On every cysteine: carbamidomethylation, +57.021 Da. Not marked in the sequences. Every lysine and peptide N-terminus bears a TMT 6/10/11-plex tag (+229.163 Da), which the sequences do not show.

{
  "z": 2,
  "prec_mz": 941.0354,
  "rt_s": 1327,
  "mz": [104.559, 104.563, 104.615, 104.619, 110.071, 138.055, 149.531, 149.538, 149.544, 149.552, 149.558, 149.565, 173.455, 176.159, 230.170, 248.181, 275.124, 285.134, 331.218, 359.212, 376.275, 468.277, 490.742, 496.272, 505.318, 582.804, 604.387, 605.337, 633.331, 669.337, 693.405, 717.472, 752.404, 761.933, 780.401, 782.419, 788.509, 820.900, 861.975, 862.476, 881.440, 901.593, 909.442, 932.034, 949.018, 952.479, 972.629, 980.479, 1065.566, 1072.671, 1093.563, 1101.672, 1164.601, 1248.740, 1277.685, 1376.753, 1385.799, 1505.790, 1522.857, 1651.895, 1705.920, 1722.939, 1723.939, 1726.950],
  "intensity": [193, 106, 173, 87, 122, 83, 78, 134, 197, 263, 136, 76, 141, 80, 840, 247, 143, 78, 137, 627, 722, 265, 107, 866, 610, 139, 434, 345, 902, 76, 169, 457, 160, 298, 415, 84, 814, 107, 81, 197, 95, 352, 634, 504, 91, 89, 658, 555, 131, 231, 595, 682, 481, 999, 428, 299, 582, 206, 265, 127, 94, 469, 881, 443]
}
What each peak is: 110.071 = immonium H, 230.170 = cleaved tag, 275.124 = internal HH, 285.134 = internal HF, 331.218 = a_1+, 359.212 = b_1+, 376.275 = y_1+, 468.277 = a_2+, 490.742 = b_6++, 496.272 = b_2+, 505.318 = y_2+, 582.804 = b_8++, 604.387 = y_3+, 605.337 = a_3+, 633.331 = b_3+, 693.405 = y_10++, 717.472 = y_4+, 752.404 = a_4+, 761.933 = y_11++, 780.401 = b_4+, 788.509 = y_5+, 901.593 = y_6+, 909.442 = b_5+, 932.034 = precursor-H2O++, 952.479 = a_6+, 972.629 = y_7+, 980.479 = b_6+, 1065.566 = a_7+, 1093.563 = b_7+, 1101.672 = y_8+, 1164.601 = b_8+, 1248.740 = y_9+, 1277.685 = b_9+, 1376.753 = b_10+, 1385.799 = y_10+, 1505.790 = b_11+, 1522.857 = y_11+
Ranking:
1. EHHFEAIALVEK (0.99)
Elemental formula: C81[13C]8H139N19[15N]2O23
Calculated mass: 1880.0562 Da
Error: +0.0 ppm
Protein: Aflatoxin B1 aldehyde reductase member 2 (AKR7A2, O43488)
Protein positions: 267-278
Protein's organism: Homo sapiens
Precursor neutral mass: 1880.056 Da
Order not fixed by the main ion series: none

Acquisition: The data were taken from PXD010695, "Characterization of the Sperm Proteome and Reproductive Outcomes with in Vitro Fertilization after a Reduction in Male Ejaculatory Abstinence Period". The sample originates from Homo sapiens. Conditions of this sample: material: sperm from semen; clinical group: normal. Enzyme: trypsin. Fragment spectra were generated by HCD and measured on Orbitrap Fusion.